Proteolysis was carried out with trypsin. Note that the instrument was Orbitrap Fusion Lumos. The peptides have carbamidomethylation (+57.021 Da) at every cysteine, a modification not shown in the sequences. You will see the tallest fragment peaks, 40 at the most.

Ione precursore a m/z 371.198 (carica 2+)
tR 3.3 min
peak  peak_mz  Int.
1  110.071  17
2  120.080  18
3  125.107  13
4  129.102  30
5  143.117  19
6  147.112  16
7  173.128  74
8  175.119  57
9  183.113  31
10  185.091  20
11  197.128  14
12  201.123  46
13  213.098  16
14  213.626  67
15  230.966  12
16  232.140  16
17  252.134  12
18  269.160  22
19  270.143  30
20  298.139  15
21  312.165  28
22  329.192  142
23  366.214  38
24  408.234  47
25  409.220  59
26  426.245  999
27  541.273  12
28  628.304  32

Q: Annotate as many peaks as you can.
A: 173.128 (a2+), 175.119 (y1+), 183.113 (b2-H2O+), 201.123 (b2+), 213.626 (y4++), 232.140 (y2+), 252.134 (int PPG), 298.139 (b3-H2O+), 312.165 (y3-NH3+), 329.192 (y3+), 408.234 (y4-H2O+), 409.220 (y4-NH3+), 426.245 (y4+), 541.273 (y5+), 628.304 (y6+)

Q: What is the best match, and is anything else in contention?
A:
1) LSDPPGR, high

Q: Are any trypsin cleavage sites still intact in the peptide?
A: Zero.

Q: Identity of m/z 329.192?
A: Identity of m/z 329.192: y3+ - the last 3 residues (PGR), charge 1+.

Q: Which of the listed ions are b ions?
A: b2.